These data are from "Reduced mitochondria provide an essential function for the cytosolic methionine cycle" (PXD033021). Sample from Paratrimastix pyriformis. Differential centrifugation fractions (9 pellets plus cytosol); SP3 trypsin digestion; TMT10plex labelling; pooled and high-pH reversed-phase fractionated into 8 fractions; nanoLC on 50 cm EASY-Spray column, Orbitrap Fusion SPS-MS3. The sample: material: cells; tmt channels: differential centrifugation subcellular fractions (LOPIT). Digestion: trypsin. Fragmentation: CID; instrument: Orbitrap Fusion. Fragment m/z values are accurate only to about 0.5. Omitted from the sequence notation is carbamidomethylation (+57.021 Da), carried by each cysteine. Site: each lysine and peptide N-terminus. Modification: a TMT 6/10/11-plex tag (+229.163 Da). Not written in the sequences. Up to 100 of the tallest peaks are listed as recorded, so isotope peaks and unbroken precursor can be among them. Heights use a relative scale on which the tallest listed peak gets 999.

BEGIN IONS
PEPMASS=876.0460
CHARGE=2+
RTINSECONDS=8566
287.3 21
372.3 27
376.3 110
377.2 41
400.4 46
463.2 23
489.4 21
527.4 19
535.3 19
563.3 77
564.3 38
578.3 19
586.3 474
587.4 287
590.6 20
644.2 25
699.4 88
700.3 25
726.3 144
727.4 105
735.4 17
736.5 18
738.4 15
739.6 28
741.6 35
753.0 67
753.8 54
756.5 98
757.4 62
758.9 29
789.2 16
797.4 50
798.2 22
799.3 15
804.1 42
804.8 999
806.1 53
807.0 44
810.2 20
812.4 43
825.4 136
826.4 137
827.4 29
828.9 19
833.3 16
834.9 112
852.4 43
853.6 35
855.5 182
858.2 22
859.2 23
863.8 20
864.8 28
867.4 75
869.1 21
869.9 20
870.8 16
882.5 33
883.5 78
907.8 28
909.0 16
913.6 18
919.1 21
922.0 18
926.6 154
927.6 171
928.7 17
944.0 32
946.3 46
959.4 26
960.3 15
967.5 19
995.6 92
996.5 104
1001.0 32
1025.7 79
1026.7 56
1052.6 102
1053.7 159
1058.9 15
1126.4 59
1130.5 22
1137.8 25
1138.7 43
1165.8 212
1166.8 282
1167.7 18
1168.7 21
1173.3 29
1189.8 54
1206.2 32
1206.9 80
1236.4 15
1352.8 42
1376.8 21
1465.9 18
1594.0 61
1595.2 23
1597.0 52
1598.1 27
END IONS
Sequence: GLYYVGLGIPLK, probability 99%
Molecular formula: C80[13C]8H141N15[15N]2O19
Calculated mass: 1750.0799 Da
Precursor mass error: -1.4 ppm
Share of listed intensity explained: 32%
Cleavages seen: 11 of 11
Protein's organism: Paratrimastix pyriformis
Order not fixed by the main ion series: none
Assignments: 376.3 -> y1+, 489.4 -> y2+, 586.3 -> y3+, 699.4 -> y4+, 756.5 -> y5+, 926.6 -> y7+, 1025.7 -> y8+, 287.3 -> b1+, 400.4 -> b2+, 563.3 -> b3+, 726.3 -> b4+, 825.4 -> b5+, 882.5 -> b6+, 995.6 -> b7+, 1052.6 -> b8+, 1165.8 -> b9+, 372.3 -> a2+, 535.3 -> a3+, 797.4 -> a5+, 564.3 -> b3+ isotope, 700.3 -> y4+ isotope, 757.4 -> y5+ isotope, 1026.7 -> y8+ isotope